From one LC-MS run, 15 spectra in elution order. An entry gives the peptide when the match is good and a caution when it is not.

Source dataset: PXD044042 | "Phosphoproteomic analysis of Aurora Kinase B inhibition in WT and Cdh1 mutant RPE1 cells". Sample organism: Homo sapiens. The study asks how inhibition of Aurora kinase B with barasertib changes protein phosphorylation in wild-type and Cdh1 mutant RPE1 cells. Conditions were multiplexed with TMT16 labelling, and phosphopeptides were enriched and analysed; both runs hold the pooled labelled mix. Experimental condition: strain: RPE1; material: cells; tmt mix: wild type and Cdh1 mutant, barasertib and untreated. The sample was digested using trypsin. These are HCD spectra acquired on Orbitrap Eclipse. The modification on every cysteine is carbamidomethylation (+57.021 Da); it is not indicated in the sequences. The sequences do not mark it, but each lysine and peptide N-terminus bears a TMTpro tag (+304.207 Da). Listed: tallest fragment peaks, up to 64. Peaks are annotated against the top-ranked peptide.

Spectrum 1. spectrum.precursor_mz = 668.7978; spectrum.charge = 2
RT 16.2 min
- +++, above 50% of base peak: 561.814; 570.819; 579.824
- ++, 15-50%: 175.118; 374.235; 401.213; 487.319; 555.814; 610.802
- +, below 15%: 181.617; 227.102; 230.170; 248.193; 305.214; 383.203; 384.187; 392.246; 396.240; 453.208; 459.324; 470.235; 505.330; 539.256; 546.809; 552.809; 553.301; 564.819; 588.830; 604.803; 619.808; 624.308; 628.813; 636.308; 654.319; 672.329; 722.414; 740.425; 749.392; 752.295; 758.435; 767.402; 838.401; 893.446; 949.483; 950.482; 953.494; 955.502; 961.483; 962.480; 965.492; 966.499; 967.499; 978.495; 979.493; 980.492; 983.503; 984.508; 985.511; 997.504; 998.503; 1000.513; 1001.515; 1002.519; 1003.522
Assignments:
y1: 175.118
tag ion: 305.214
y3-H2O: 383.203
y3-NH3: 384.187
y3: 401.213
y4-H3PO4: 470.235
b2-H3PO4: 487.319
parent-H3PO4^2: 619.808
y6-H3PO4: 654.319
y6: 752.295
y7-H3PO4: 767.402
b5-H3PO4: 838.401
Top candidate: S[Phospho]LPSS[Phospho]PER (95%)
Calculated mass: 1335.5798 Da
Bond coverage: 3 of 7
From protein: Protein phosphatase 1 regulatory subunit 3D (PPP1R3D, O95685)

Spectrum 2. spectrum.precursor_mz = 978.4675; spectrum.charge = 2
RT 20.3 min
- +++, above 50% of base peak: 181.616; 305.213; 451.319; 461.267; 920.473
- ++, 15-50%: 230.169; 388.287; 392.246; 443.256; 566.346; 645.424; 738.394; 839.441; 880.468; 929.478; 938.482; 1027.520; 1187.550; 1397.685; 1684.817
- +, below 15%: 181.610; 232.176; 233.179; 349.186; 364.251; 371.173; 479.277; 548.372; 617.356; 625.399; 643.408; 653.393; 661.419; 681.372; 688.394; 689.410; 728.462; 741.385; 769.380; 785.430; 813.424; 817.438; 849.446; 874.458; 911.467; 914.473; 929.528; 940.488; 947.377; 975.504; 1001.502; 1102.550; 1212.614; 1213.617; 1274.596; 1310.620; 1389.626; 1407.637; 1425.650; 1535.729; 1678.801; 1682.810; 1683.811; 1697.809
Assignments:
tag ion: 305.213
a1: 364.251
internal-PIC: 371.173
b1: 392.246
y1: 451.319
b2-H3PO4: 461.267
y2: 566.346
y3: 681.372
y4: 738.394
a4: 741.385
b4: 769.380
y5: 839.441
parent-H3PO4^2: 929.478
y6: 940.488
y7: 1027.520
y8: 1187.550
y10: 1397.685
b11-H3PO4: 1407.637
Top candidate: SS[Phospho]PICSTTGDDK (98%)
Calculated mass: 1954.9204 Da
Bond coverage: 10 of 11
From protein: A-kinase anchor protein 13 (AKAP13, Q12802)

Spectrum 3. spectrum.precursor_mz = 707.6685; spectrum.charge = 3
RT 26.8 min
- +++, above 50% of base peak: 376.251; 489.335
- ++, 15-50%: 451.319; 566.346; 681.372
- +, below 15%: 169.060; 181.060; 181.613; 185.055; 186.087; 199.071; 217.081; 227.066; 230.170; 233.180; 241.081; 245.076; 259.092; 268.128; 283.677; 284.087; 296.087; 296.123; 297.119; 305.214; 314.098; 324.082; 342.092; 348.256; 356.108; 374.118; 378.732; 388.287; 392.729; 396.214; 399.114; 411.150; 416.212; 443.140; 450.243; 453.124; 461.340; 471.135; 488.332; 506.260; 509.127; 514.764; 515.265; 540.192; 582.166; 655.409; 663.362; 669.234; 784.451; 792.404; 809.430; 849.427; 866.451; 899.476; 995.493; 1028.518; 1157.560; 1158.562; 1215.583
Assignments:
internal-GQ: 186.087
internal-ED-CO: 217.081
internal-ED-H2O: 227.066
internal-EE-H2O: 241.081
internal-ED: 245.076
internal-EE: 259.092
y2^2: 283.677
tag ion: 305.214
a1: 348.256
internal-EDE-H2O: 356.108
internal-EDE: 374.118
b1: 376.251
y4-H2O^2: 396.214
y1: 451.319
a2: 461.340
b2: 489.335
internal-PS[Phospho]ED: 509.127
y2: 566.346
b4-H3PO4: 655.409
y3-H2O: 663.362
y3: 681.372
b5-H3PO4: 784.451
y4-NH3: 792.404
y4: 809.430
y5-NH3: 849.427
y5: 866.451
b6-H3PO4: 899.476
y6: 995.493
b7-H3PO4: 1028.518
b8-H3PO4: 1157.560
b8-H3PO4 M+1: 1158.562
Top candidate: ALPS[Phospho]EDEEGQDDK (99%)
Calculated mass: 2119.9808 Da
Bond coverage: 8 of 12
From protein: Nesprin-1 (SYNE1, Q8NF91)

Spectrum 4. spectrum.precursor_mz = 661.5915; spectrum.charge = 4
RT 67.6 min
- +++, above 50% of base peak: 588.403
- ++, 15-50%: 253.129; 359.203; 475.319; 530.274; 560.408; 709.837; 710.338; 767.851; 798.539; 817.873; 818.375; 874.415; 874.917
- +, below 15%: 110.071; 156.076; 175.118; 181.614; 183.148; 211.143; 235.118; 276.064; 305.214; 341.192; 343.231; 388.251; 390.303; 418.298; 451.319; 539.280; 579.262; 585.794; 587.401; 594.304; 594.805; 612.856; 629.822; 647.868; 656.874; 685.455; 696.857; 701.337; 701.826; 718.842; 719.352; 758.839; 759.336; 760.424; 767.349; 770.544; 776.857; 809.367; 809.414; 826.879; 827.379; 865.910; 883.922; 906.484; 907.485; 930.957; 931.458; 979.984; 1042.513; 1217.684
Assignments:
Imm-H: 110.071
y1: 175.118
internal-LP-CO: 183.148
internal-LP: 211.143
internal-PH: 235.118
internal-DC: 276.064
tag ion: 305.214
y3-H2O: 341.192
y3: 359.203
a1: 390.303
b1: 418.298
b2: 475.319
y10-H3PO4^2: 530.274
a3: 560.408
y10^2: 579.262
b3: 588.403
y11-H3PO4^2: 594.304
y11-H3PO4^2 M+1: 594.805
y12-H3PO4^2: 629.822
b4: 685.455
y13-H3PO4^2: 709.837
y13-H3PO4^2 M+1: 710.338
y7-H3PO4: 719.352
y14-H3PO4^2: 767.349
y14-H3PO4^2 M+1: 767.851
a5: 770.544
b5: 798.539
y15-H3PO4^2: 817.873
y15-H3PO4^2 M+1: 818.375
y16-H3PO4^2: 874.415
y16-H3PO4^2 M+1: 874.917
y17-H3PO4^2: 930.957
Top candidate: LGLPLLTDCAQPSRPHGS[Phospho]PSR (95%)
Calculated mass: 2642.3325 Da
Bond coverage: 8 of 20
From protein: RNA polymerase II elongation factor ELL (ELL, P55199)

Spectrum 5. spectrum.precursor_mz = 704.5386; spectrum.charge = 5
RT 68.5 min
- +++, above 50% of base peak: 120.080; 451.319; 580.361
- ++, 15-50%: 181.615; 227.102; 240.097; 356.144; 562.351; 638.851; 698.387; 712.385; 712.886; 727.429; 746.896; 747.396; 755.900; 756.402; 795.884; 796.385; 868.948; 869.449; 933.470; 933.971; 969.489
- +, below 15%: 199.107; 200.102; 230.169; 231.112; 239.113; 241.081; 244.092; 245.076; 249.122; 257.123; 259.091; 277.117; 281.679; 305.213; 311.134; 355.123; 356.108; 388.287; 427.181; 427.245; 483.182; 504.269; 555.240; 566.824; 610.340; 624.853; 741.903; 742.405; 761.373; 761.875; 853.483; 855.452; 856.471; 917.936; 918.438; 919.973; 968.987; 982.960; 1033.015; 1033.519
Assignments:
Imm-F: 120.080
internal-PE-CO: 199.107
internal-AQ: 200.102
internal-PE: 227.102
internal-EE-H2O: 241.081
internal-QD: 244.092
internal-DE: 245.076
internal-EF-CO: 249.122
internal-QQ: 257.123
internal-EE: 259.091
internal-EF: 277.117
y2-H2O^2: 281.679
tag ion: 305.213
internal-PEE: 356.144
internal-PEEA: 427.181
b5^2: 427.245
y1: 451.319
internal-PEEAQ: 555.240
y2-H2O: 562.351
b8-H3PO4^2: 566.824
y2: 580.361
b9-H3PO4^2: 610.340
b10-H3PO4^2: 638.851
b11-H3PO4^2: 712.385
b11-H3PO4^2 M+1: 712.886
y3: 727.429
b12-H3PO4^2: 755.900
b12-H3PO4^2 M+1: 756.402
b11^2: 761.373
b11^2 M+1: 761.875
b12-H2O^2: 795.884
b12-H2O^2 M+1: 796.385
b5: 853.483
y4: 856.471
b14-H3PO4^2: 868.948
b14-H3PO4^2 M+1: 869.449
b14^2: 917.936
b14^2 M+1: 918.438
b15-H3PO4^2: 933.470
b15-H3PO4^2 M+1: 933.971
b16-H3PO4^2: 968.987
b16-H3PO4^2 M+1: 969.489
b17-H3PO4^2: 1033.015
b17-H3PO4^2 M+1: 1033.519
Top candidate: SFGTRPLS[Phospho]SGFSPEEAQQQDEEFEK (85%); or SFGTRPLSS[Phospho]GFSPEEAQQQDEEFEK (5%)
Calculated mass: 3517.6536 Da
Bond coverage: 7 of 24
From protein: 182 kDa tankyrase-1-binding protein (TNKS1BP1, Q9C0C2)

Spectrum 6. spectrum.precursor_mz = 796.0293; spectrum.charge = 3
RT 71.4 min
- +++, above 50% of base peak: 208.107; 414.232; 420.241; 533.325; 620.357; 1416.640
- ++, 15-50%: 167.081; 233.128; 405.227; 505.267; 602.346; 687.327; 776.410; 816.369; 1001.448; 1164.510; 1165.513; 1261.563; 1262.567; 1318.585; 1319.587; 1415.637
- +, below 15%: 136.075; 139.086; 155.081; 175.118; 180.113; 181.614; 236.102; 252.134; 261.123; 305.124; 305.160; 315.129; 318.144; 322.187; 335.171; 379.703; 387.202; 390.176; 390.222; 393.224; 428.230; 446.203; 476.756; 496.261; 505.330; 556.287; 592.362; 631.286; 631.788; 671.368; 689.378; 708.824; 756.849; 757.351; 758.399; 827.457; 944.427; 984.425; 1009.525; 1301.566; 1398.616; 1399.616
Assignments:
Imm-Y: 136.075
internal-PG: 155.081
y1: 175.118
internal-PY-CO: 233.128
internal-PPG: 252.134
internal-PY: 261.123
y2-NH3: 305.160
internal-GQE: 315.129
internal-GPY: 318.144
y2: 322.187
y3: 393.224
b1: 420.241
internal-PYGQ: 446.203
a2: 505.330
b2: 533.325
y4: 556.287
a3: 592.362
b3-H2O: 602.346
b3: 620.357
y10^2: 631.286
y10^2 M+1: 631.788
y5: 687.327
b4-H2O: 689.378
y13^2: 756.849
b5-H3PO4: 776.410
y6: 816.369
y7: 944.427
y8-NH3: 984.425
y8: 1001.448
y9: 1164.510
y9 M+1: 1165.513
y10: 1261.563
y10 M+1: 1262.567
y11-NH3: 1301.566
y11: 1318.585
y12-NH3: 1398.616
y12-NH3 M+1: 1399.616
y12: 1415.637
Top candidate: DLSSS[Phospho]PPGPYGQEMYAFR (85%); or DLSS[Phospho]SPPGPYGQEMYAFR (15%)
Calculated mass: 2385.0673 Da
Bond coverage: 16 of 17
From protein: 5'-AMP-activated protein kinase subunit beta-2 (PRKAB2, O43741)

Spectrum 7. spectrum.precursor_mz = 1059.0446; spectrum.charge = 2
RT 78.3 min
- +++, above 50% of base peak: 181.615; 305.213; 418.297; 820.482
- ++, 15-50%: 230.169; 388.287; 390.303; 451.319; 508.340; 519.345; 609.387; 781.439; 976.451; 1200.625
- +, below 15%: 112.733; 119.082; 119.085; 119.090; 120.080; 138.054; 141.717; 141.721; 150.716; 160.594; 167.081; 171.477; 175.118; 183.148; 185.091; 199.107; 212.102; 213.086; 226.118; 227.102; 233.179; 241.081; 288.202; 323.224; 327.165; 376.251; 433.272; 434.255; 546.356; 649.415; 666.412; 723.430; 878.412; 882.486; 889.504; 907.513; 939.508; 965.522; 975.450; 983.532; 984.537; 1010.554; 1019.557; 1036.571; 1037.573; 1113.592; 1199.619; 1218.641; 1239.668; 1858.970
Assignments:
Imm-F: 120.080
internal-PN: 212.102
tag ion: 305.213
a1: 390.303
b1: 418.297
y1: 451.319
y2: 508.340
b2: 519.345
y3: 609.387
b3: 666.412
y4: 723.430
b4: 781.439
y5: 820.482
b5: 882.486
y6-H3PO4: 889.504
b6-H2O: 965.522
b6: 983.532
b6 M+1: 984.537
y7-H3PO4: 1036.571
y7-H3PO4 M+1: 1037.573
b8-H3PO4: 1199.619
Top candidate: LTFDTTFS[Phospho]PNTGK (98%)
Calculated mass: 2116.0739 Da
Bond coverage: 11 of 12
From protein: Non-selective voltage-gated ion channel VDAC2 (VDAC2, P45880)

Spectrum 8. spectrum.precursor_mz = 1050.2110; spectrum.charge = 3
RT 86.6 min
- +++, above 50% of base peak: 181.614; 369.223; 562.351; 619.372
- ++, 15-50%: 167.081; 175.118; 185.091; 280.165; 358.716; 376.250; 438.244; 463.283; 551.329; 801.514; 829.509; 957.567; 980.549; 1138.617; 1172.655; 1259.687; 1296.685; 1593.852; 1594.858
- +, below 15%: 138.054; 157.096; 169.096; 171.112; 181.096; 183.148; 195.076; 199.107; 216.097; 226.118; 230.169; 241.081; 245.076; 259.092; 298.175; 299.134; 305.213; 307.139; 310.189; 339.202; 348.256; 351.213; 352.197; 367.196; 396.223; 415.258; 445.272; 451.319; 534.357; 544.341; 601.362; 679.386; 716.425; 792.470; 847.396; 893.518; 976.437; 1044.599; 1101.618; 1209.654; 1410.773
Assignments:
internal-VG: 157.096
internal-SP-H2O: 167.081
internal-PT-CO: 171.112
y1: 175.118
internal-PT-H2O: 181.096
internal-SP: 185.091
internal-PT: 199.107
internal-QS: 216.097
internal-PSI-H2O: 280.165
internal-PSI: 298.175
tag ion: 305.213
internal-PLQ: 339.202
a1: 348.256
y3-H2O: 351.213
y3-NH3: 352.197
y3: 369.223
b1: 376.250
internal-GPLQ: 396.223
y4-H3PO4: 438.244
b2-H2O: 445.272
b2: 463.283
a3: 534.357
b3-H2O: 544.341
y5-H3PO4: 551.329
b3: 562.351
b4-H2O: 601.362
b4: 619.372
y6-H3PO4: 679.386
b5: 716.425
y7-H3PO4: 792.470
a6: 801.514
b6: 829.509
y8-H3PO4: 893.518
b7: 957.567
y9-H3PO4: 980.549
b8: 1044.599
b9: 1101.618
y11-H3PO4: 1138.617
b10: 1172.655
y12-H3PO4: 1209.654
b11: 1259.687
y13-H3PO4: 1296.685
y16-H3PO4: 1593.852
y16-H3PO4 M+1: 1594.858
Top candidate: ASVGPLQSGASPTPSISASASTLQLS[Phospho]PPR (99%)
Calculated mass: 3147.6138 Da
Bond coverage: 13 of 28
From protein: Zinc finger protein 280D (ZNF280D, Q6N043)

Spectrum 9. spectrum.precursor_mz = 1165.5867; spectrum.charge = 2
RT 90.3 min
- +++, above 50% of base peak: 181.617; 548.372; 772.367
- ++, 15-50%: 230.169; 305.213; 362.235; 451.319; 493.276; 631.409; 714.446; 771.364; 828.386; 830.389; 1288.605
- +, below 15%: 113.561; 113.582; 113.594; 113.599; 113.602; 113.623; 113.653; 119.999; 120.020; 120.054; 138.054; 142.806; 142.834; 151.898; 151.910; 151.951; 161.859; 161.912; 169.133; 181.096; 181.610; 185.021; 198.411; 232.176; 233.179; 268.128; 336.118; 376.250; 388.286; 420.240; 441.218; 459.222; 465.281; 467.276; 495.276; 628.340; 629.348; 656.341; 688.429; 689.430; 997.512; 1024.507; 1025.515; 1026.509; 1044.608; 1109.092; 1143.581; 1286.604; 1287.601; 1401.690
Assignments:
tag ion: 305.213
internal-YDG: 336.118
b1: 362.235
y1: 451.319
internal-PVFD: 459.222
a2: 465.281
b2: 493.276
y2: 548.372
a3: 628.340
y3-H3PO4: 631.409
b3: 656.341
b4: 771.364
b5: 828.386
b7: 1024.507
b9: 1286.604
Top candidate: GMYDGPVFDLTTT[Phospho]PK (95%)
Calculated mass: 2329.1562 Da
Bond coverage: 9 of 14
From protein: Dihydropyrimidinase-related protein 3 (DPYSL3, Q14195)

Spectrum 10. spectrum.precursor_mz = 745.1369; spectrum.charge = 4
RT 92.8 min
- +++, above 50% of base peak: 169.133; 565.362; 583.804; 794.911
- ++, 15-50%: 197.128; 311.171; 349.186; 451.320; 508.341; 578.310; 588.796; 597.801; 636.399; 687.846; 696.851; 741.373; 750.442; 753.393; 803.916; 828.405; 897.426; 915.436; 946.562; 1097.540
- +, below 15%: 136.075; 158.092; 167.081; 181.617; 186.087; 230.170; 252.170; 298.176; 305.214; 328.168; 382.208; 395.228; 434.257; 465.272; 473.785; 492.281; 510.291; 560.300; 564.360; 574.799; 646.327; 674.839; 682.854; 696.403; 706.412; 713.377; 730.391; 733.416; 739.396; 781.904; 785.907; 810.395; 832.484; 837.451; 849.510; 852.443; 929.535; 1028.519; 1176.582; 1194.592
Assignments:
Imm-Y: 136.075
internal-NA-CO: 158.092
internal-PV-CO: 169.133
internal-NA: 186.087
internal-PV: 197.128
internal-TPV: 298.176
tag ion: 305.214
internal-PVN: 311.171
internal-PVM: 328.168
internal-PVNA: 382.208
b1: 434.257
y1: 451.320
y7-NH3^2: 465.272
y7^2: 473.785
y2: 508.341
internal-PPTLT: 510.291
b3-H2O: 560.300
y3: 565.362
b3: 578.310
y4: 636.399
a4: 713.377
y5-NH3: 733.416
b4: 741.373
y5: 750.442
b5-H2O: 810.395
b5: 828.405
y6-NH3: 832.484
y6: 849.510
b6-H2O: 897.426
b6: 915.436
y7-NH3: 929.535
y7: 946.562
b7: 1028.519
b8-H3PO4: 1097.540
b9-H3PO4: 1194.592
Top candidate: EGSYSSLS[Phospho]PPTLTPVMPVNAGGK (99%)
Calculated mass: 2976.5165 Da
Bond coverage: 13 of 22
From protein: Probable JmjC domain-containing histone demethylation protein 2C (JMJD1C, Q15652)

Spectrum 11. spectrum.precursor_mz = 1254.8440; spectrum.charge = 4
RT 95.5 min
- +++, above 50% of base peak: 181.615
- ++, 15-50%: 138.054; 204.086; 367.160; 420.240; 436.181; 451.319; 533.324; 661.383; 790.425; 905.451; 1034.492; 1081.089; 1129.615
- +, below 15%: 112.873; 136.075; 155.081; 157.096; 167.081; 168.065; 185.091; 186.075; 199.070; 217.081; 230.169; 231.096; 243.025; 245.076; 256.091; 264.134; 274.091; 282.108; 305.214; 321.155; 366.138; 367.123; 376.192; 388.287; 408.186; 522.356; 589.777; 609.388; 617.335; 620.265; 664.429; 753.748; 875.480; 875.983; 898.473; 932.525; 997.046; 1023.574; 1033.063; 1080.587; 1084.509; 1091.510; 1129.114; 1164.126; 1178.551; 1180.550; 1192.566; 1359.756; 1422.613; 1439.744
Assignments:
Imm-Y: 136.075
tag ion: 305.214
internal-PGPD: 367.160
b1: 420.240
y1: 451.319
y2: 522.356
b2: 533.324
y3: 609.388
b3: 661.383
b4: 790.425
y12^2: 875.480
y12^2 M+1: 875.983
b5: 905.451
b6: 1034.492
y16^2: 1080.587
b7: 1091.510
y17^2: 1129.114
y17^2 M+1: 1129.615
y18-NH3^2: 1164.126
b8: 1178.551
y9: 1359.756
b10: 1422.613
Top candidate: DLQEDEGSEDASLYGEPS[Phospho]PGPDSPPAELAYRPPLWEQSAK (40%); or DLQEDEGSEDASLYGEPSPGPDS[Phospho]PPAELAYRPPLWEQSAK (35%); or DLQEDEGSEDAS[Phospho]LYGEPSPGPDSPPAELAYRPPLWEQSAK (10%); or another sequence or form (15%)
From protein: Spermatogenesis-associated protein 2-like protein (SPATA2L, Q8IUW3)

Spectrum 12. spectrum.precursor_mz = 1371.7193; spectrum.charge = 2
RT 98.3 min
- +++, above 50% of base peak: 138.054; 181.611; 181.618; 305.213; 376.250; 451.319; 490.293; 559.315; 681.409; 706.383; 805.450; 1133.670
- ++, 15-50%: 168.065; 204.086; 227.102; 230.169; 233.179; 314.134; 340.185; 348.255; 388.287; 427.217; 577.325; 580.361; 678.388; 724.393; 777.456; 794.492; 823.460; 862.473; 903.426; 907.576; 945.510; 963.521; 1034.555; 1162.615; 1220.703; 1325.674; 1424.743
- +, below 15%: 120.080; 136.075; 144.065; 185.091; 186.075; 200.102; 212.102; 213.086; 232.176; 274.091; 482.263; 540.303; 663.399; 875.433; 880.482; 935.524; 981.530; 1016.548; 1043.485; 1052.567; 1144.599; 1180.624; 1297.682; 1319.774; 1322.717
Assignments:
Imm-F: 120.080
Imm-Y: 136.075
internal-SP: 185.091
internal-AQ: 200.102
internal-PE: 227.102
tag ion: 305.213
internal-SPE: 314.134
internal-PEL: 340.185
a1: 348.255
b1: 376.250
internal-SPEL: 427.217
y1: 451.319
b2: 490.293
b3-H3PO4: 559.315
y2: 580.361
y3-H2O: 663.399
y3: 681.409
b4-H3PO4: 706.383
y4: 794.492
b5-H3PO4: 805.450
b6-H3PO4: 862.473
a5: 875.433
b5: 903.426
y5: 907.576
b7-H3PO4: 963.521
b8-H3PO4: 1034.555
b7-H2O: 1043.485
y7: 1133.670
b9-H3PO4: 1162.615
y8: 1220.703
y9: 1319.774
parent-H3PO4^2: 1322.717
b10-H3PO4: 1325.674
b11-H3PO4: 1424.743
Top candidate: ANS[Phospho]FVGTAQYVSPELLTEK (70%); or ANSFVGT[Phospho]AQYVSPELLTEK (25%)

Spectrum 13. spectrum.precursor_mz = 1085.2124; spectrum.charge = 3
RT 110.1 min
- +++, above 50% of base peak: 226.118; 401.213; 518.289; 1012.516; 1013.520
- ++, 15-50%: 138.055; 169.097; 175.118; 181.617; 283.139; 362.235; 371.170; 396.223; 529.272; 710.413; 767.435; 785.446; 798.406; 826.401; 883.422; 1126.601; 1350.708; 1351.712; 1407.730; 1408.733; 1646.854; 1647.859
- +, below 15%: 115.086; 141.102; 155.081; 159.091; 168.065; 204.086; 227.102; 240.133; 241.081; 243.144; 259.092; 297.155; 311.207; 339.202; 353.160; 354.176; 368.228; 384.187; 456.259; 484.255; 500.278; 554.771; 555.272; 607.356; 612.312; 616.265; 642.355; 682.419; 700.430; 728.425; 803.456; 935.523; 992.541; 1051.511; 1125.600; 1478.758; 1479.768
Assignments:
Imm-W: 159.091
y1: 175.118
internal-GPA: 226.118
internal-PAA: 240.133
internal-GPQ: 283.139
internal-PAAG: 297.155
internal-PQL: 339.202
internal-PSW-H2O: 353.160
internal-AGPQ: 354.176
b1: 362.235
internal-PSW: 371.170
y3-NH3: 384.187
internal-GPQL: 396.223
y3: 401.213
internal-LPSW: 484.255
b3-H3PO4: 518.289
y4: 529.272
internal-PSWLQ: 612.312
b3: 616.265
y5: 642.355
b5-H3PO4: 728.425
b6-H3PO4: 785.446
a5: 798.406
b5: 826.401
b6: 883.422
y8: 1012.516
y8 M+1: 1013.520
b8: 1051.511
y9: 1125.600
y9 M+1: 1126.601
y11: 1350.708
y12: 1407.730
y12 M+1: 1408.733
y13: 1478.758
y13 M+1: 1479.768
y15: 1646.854
Top candidate: GSS[Phospho]PLGPAGLGAEEPAAGPQLPSWLQPER (80%); or GS[Phospho]SPLGPAGLGAEEPAAGPQLPSWLQPER (20%)
From protein: Protein Mis18-beta (OIP5, O43482)

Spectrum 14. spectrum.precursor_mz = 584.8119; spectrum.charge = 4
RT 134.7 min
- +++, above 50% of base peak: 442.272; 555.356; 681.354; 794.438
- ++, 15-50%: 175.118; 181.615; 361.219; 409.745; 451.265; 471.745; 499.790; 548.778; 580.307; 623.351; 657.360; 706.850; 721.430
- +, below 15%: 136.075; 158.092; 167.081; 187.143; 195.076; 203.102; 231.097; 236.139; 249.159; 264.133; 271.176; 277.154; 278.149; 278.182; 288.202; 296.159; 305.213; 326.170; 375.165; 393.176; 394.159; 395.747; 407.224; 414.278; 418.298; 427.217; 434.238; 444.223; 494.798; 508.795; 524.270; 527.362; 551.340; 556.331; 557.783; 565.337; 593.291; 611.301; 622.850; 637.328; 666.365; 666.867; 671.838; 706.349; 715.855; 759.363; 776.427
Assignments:
Imm-Y: 136.075
y1-NH3: 158.092
y1: 175.118
internal-TE-CO: 203.102
internal-TE: 231.097
internal-YL-CO: 249.159
y2-NH3: 271.176
internal-YL: 277.154
internal-PPT-H2O: 278.149
b2^2: 278.182
y2: 288.202
internal-PPT: 296.159
tag ion: 305.213
b4-H3PO4^2: 361.219
internal-TEY: 394.159
b5-H3PO4^2: 409.745
a1: 414.278
internal-PTLD: 427.217
y3-NH3: 434.238
b1: 442.272
y3: 451.265
b7-H3PO4^2: 508.795
internal-PPTLD: 524.270
a2: 527.362
b7-H2O^2: 548.778
b2: 555.356
b7^2: 557.783
b8-H3PO4^2: 565.337
y4: 580.307
internal-PPTLDS: 611.301
b9-H3PO4^2: 622.850
b9-H3PO4^2 M+1: 623.351
b10-H3PO4^2: 666.365
b10-H3PO4^2 M+1: 666.867
b9^2: 671.838
y5: 681.354
b10-H2O^2: 706.349
b10-H2O^2 M+1: 706.850
b4-H3PO4: 721.430
y6-H2O: 776.427
y6: 794.438
Top candidate: HLPS[Phospho]PPTLDSIITEYLR (99%)
Calculated mass: 2335.2150 Da
Bond coverage: 10 of 16
From protein: DDB1- and CUL4-associated factor 1 (DCAF1, Q9Y4B6)

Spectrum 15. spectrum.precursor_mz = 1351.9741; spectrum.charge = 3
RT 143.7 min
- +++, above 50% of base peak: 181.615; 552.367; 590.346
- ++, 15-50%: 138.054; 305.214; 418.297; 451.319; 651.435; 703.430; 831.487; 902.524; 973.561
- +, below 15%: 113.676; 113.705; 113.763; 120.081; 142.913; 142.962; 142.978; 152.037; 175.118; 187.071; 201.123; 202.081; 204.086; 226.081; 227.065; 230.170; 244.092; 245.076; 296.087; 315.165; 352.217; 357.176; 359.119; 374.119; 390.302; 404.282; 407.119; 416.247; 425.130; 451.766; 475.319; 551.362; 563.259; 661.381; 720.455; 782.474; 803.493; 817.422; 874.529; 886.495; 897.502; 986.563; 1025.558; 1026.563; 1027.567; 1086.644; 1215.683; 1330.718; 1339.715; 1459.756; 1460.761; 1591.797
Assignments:
internal-SL: 201.123
internal-NS: 202.081
internal-EN-H2O: 226.081
internal-ED-H2O: 227.065
internal-EN: 244.092
internal-ED: 245.076
tag ion: 305.214
internal-INS: 315.165
internal-DLQ: 357.176
internal-DEN: 359.119
internal-EDE: 374.119
a1: 390.302
b1: 418.297
y1: 451.319
b2: 475.319
y2: 552.367
b3: 590.346
y3: 651.435
b4: 703.430
y4: 782.474
a5: 803.493
b5: 831.487
a6: 874.529
y5: 897.502
b6: 902.524
b7: 973.561
y6: 1025.558
y6 M+1: 1026.563
y6 M+2: 1027.567
b8: 1086.644
b9: 1215.683
b10: 1330.718
y9: 1339.715
b11: 1459.756
b11 M+1: 1460.761
Top candidate: IGDLQAAIEDEMES[Phospho]DENEDLINSLQDMVTK (90%); or IGDLQAAIEDEMESDENEDLINS[Phospho]LQDMVTK (10%)
Calculated mass: 4052.8980 Da
Bond coverage: 18 of 29
From protein: Unconventional myosin-XVIIIa (MYO18A, Q92614)